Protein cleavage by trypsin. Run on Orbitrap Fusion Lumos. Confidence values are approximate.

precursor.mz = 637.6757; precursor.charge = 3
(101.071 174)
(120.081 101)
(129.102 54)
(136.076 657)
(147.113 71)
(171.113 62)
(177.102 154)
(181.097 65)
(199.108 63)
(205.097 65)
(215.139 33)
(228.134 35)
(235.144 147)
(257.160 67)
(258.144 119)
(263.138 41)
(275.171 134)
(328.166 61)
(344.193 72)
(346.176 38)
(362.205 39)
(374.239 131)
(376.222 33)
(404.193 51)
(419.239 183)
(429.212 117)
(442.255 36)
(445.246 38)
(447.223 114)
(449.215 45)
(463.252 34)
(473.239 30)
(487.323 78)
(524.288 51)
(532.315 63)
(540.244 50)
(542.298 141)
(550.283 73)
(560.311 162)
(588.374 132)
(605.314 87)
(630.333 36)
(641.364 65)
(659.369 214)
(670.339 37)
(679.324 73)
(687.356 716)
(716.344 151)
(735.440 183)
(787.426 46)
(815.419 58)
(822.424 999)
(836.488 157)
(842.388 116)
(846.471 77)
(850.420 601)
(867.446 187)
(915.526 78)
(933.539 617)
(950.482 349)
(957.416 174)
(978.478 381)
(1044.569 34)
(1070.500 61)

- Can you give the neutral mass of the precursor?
  1910.005 Da, the result of (m/z minus 1.00728) times 3.

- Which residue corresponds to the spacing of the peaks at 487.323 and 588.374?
  Gap 101.051: threonine (T), residue mass 101.048.

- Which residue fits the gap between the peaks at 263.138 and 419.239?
  The spacing of 156.101 matches arginine (R), whose residue mass is 156.101.

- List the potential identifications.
  1. YVRPGGGYQPTFTLVQK (very high)

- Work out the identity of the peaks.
  101.071 -> immonium Q | 120.081 -> immonium F | 129.102 -> y1-H2O | 136.076 -> immonium Y | 147.113 -> y1 | 171.113 -> int PT-CO | 181.097 -> int PT-H2O | 199.108 -> int PT | 215.139 -> int TL | 228.134 -> int VQ | 235.144 -> a2 | 257.160 -> y2-H2O | 258.144 -> y2-NH3 | 263.138 -> b2 | 275.171 -> y2 | 328.166 -> int PTF-H2O | 346.176 -> int PTF | 362.205 -> int FTL | 374.239 -> y3 | 419.239 -> b3 | 447.223 -> int PTFT | 463.252 -> int TFTL | 487.323 -> y4 | 560.311 -> int PTFTL | 588.374 -> y5 | 630.333 -> b6 | 687.356 -> b7 | 735.440 -> y6 | 822.424 -> a8 | 836.488 -> y7 | 850.420 -> b8 | 915.526 -> y8-H2O | 933.539 -> y8 | 950.482 -> a9 | 978.478 -> b9 | 1044.569 -> y9-NH3